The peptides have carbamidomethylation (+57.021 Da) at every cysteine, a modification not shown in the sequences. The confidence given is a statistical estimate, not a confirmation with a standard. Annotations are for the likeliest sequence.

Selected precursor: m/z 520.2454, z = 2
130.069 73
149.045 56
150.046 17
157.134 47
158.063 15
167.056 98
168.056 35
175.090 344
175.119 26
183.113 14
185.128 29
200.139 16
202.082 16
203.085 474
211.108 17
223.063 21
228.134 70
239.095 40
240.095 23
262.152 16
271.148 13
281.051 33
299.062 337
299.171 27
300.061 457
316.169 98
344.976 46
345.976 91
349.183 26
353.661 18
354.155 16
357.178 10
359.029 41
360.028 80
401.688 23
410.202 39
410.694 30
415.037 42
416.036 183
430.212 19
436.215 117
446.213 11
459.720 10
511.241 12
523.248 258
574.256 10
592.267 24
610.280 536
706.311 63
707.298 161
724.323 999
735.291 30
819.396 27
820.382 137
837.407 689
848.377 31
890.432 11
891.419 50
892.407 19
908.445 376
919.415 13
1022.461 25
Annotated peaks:
175.119  y1
262.152  y2
349.183  y3
436.215  y4
523.248  y5
610.280  y6
724.323  y7
837.407  y8
908.445  y9
203.085  b2
316.169  b3
430.212  b4
592.267  y6-H2O
706.311  y7-H2O
707.298  y7-NH3
353.661  y7-H2O^2+
354.155  y7-NH3^2+
819.396  y8-H2O
820.382  y8-NH3
410.202  y8-H2O^2+
410.694  y8-NH3^2+
890.432  y9-H2O
891.419  y9-NH3
446.213  y9-NH3^2+
175.090  a2
511.241  precursor-H2O^2+
157.134  internal AL-CO
185.128  internal AL
200.139  internal LN-CO
202.082  internal NS
228.134  internal LN
299.171  internal ALN
Best hit: MALNSSSSSR
Chance of being right: 99%
Modified residues: none
Theoretical neutral mass: 1038.4764 Da
Share of listed intensity explained: 72%
Bonds covered: 9 of 9
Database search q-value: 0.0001
Source protein: Calcium/calmodulin-dependent protein kinase type 1-like (LOC113497208, A0A7E5VVY7)
Order taken from the database: none

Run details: Organisms in this study: Spodoptera frugiperda and Trichoplusia ni. Recorded for this sample: strain: High Five; material: cells; extract: tryptic peptides, high pH reversed-phase prefractionated; method: MaxQuant Andromeda peak list, HCD FTMS. The proteins had been digested by trypsin. These are deconvoluted peaks, so an ion of higher charge, the precursor included, can appear at its 1+ m/z.